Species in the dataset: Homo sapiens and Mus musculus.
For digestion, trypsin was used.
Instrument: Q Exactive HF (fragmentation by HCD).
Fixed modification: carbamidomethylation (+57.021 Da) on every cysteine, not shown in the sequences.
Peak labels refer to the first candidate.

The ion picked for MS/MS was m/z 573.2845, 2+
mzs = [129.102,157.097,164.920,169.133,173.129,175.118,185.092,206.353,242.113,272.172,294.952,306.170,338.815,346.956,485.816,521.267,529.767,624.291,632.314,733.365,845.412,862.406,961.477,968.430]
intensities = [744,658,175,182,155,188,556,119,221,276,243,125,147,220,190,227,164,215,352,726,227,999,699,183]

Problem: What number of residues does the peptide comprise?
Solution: The peptide is 10 residues long.

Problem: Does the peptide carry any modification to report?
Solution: The answer is no.

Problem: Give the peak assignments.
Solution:
- a2, 157.097
- y1, 175.118
- b2, 185.092
- y2, 272.172
- y9++, 529.767
- y5, 632.314
- y6, 733.365
- y7, 862.406
- y8, 961.477

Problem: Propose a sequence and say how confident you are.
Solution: SPVETCSIPR 99%

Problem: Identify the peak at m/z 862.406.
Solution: What appears at m/z 862.406 is y7, namely the last 7 residues (ETCSIPR), charge 1+.

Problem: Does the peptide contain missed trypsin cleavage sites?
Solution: None.

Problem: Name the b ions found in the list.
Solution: b2.

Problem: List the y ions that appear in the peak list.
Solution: y1, y2, y5, y6, y7, y8 and y9.